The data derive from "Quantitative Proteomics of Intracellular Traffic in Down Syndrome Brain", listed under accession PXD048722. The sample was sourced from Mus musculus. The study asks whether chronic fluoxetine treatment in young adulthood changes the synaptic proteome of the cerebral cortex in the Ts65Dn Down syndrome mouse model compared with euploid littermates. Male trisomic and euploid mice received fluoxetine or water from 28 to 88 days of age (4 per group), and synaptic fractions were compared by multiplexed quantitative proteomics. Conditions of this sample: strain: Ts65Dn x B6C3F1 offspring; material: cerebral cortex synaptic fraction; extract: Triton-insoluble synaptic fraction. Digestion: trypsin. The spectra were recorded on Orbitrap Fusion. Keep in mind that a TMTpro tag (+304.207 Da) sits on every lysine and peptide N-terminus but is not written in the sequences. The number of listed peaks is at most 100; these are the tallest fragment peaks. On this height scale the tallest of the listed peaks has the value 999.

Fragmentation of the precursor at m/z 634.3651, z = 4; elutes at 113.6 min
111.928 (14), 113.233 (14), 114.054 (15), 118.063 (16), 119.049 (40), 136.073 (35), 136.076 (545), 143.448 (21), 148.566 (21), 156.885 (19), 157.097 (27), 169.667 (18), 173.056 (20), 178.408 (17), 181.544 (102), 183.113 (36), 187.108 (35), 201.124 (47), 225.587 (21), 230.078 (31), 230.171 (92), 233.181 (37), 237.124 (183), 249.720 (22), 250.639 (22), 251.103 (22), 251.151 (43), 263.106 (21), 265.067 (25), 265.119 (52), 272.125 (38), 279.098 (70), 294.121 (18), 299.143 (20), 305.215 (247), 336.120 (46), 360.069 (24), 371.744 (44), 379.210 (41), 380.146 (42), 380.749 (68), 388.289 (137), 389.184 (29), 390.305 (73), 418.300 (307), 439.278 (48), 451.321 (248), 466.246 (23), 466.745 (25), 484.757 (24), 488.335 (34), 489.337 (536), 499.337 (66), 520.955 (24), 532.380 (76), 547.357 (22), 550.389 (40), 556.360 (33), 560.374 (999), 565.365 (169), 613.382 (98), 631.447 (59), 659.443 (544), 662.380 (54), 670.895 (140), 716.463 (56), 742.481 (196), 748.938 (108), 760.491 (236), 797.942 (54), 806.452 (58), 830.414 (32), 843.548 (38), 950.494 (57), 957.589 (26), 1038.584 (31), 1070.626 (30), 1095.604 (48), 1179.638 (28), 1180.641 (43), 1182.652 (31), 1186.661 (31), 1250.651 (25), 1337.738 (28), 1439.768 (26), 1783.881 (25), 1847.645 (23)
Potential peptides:
1. LAAVTYN[Deamidated]GVDNNKNK (99%)
Modifications: deamidation on N7
Elemental formula: C93[13C]21H187N23[15N]6O34
Theoretical neutral mass: 2533.4322 Da
Precursor error: -0.4 ppm
Intensity explained: 76%
Bonds covered: 14 of 14
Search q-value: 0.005
Observed mass: 2533.431 Da
Residues whose order the peaks leave open: none
Peak annotations: b3+ = 560.37, imm. Y = 136.08, b4+ = 659.44, b2+ = 489.34, b1+ = 418.30, y1+ = 451.32, cleaved tag = 305.22, b5+ = 760.49, b5-H2O+ = 742.48, int(TY-CO) = 237.12, y2+ = 565.37, y6++ = 670.90, y8++ = 748.94, y5++ = 613.38, a3+ = 532.38, a1+ = 390.31, int(YN[Deamidated]) = 279.10, y3++ = 499.34, a4+ = 631.45, y9++ = 806.45, y9-NH3++ = 797.94, y6-NH3++ = 662.38, int(TY) = 265.12, b8+ = 1095.60, int(VT) = 201.12, int(YN[Deamidated]G) = 336.12, int(TYN[Deamidated]) = 380.15, int(N[Deamidated]GV) = 272.13, int(VT-H2O) = 183.11, y4++ = 556.36, int(DN) = 230.08, b7+ = 1038.58, int(GV) = 157.10, int(YN[Deamidated]-CO) = 251.10, y2-H2O+ = 547.36, int(N[Deamidated]G) = 173.06